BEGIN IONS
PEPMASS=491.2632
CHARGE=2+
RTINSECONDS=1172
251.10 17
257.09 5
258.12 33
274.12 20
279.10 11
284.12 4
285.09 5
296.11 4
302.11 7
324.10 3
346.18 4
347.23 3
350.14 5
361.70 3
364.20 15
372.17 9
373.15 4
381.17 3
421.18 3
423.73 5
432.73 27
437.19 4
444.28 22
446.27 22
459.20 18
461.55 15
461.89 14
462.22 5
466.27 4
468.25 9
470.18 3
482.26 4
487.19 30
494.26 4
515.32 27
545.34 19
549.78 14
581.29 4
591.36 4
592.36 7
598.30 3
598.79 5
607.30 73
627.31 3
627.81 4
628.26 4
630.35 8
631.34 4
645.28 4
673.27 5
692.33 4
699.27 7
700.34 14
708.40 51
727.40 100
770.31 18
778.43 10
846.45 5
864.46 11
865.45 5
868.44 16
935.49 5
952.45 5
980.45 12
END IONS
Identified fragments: 446.27 y_4 | 545.34 y_5 | 708.40 y_6 | 868.44 y_7 | 274.12 b_2 | 437.19 b_3
Putative peptide: LC[+57.0215]YVGITR (confident)
PTMs: carbamidomethylation on C2 | Chemical formula: C43H72N12O12S | Monoisotopic mass: 980.5113 Da | Mass error: +0.5 ppm | Explained intensity: 17% | Protein match: DNA 3'-5' helicase (MXAN_1992, Q1DAU6) | Taxon: Myxococcus xanthus | Residues the ladder does not order: G5-R8
Further peaks fit a co-eluting peptide: AWDYAHPDAPLSK (3+, m/z 490.90): 258.12 b_2 | 347.23 y_3 | 444.28 y_4 | 515.32 y_5 | 630.35 y_6 | 727.40 y_7 | 864.46 y_8 | 935.49 y_9

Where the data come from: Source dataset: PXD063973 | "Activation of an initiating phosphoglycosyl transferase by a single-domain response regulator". Taxon: Myxococcus xanthus DK 1622. Protein cleavage by trypsin. The instrument in this experiment was Orbitrap Exploris 480; ions were fragmented by HCD.